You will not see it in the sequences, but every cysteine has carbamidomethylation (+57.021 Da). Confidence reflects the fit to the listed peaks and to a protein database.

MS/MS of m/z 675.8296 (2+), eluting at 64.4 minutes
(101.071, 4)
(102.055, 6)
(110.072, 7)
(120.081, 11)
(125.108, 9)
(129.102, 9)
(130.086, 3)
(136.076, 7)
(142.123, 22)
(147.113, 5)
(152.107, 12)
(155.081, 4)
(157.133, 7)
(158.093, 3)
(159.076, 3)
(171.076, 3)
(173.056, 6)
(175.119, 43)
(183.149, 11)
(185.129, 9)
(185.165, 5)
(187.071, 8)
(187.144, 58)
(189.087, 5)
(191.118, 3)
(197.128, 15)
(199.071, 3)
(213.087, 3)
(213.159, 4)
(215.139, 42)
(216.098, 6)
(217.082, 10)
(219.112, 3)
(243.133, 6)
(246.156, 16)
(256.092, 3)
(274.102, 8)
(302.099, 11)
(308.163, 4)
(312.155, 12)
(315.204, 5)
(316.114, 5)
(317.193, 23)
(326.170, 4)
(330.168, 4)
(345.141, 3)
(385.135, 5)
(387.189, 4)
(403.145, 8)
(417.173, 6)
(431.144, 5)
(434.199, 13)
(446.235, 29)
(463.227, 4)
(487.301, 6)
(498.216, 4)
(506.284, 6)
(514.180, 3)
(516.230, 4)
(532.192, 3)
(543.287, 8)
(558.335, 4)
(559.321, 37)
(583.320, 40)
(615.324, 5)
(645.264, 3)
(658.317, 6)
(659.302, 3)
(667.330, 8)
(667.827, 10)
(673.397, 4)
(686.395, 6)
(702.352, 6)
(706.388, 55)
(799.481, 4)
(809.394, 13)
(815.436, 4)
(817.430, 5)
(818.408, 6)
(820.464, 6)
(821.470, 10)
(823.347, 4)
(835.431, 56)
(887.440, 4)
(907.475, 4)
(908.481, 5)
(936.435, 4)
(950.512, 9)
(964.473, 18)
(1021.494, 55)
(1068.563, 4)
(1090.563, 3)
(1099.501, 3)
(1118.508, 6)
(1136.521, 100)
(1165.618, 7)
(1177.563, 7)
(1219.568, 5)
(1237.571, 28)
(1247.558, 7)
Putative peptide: LTDGEEFLEAAR 99%
Mods: none
Formula: C58H91N15O22
Theoretical neutral mass: 1349.6463 Da
Error: -1.2 ppm
Backbone bonds with an ion: 11 of 11
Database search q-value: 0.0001
Residues whose order the peaks leave open: none
Peak labels: Imm-E = 102.055, Imm-F = 120.081, y1-NH3+ = 158.093, internal GE-CO = 159.076, internal DG = 173.056, y1+ = 175.119, internal GE = 187.071, a2+ = 187.144, internal TD-CO = 189.087, b2-H2O+ = 197.128, internal TD-H2O = 199.071, b2+ = 215.139, internal TD = 217.082, internal LE = 243.133, y2+ = 246.156, internal TDG-H2O = 256.092, internal TDG = 274.102, internal DGE = 302.099, b3-H2O+ = 312.155, internal GEE = 316.114, y3+ = 317.193, b3+ = 330.168, b4+ = 387.189, internal TDGE = 403.145, internal DGEE = 431.144, y4+ = 446.235, b5-H2O+ = 498.216, b5+ = 516.230, y5+ = 559.321, y6+ = 706.388, y7-NH3+ = 818.408, y7+ = 835.431, y8+ = 964.473, y9+ = 1021.494, y10-H2O+ = 1118.508, y10+ = 1136.521, y11-H2O+ = 1219.568, y11+ = 1237.571

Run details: The sample comes from Methylocystis hydrogenophila. Conditions of this sample: strain: SC2; material: cells. Proteins were cut into peptides with trypsin. Instrument of acquisition: Q Exactive.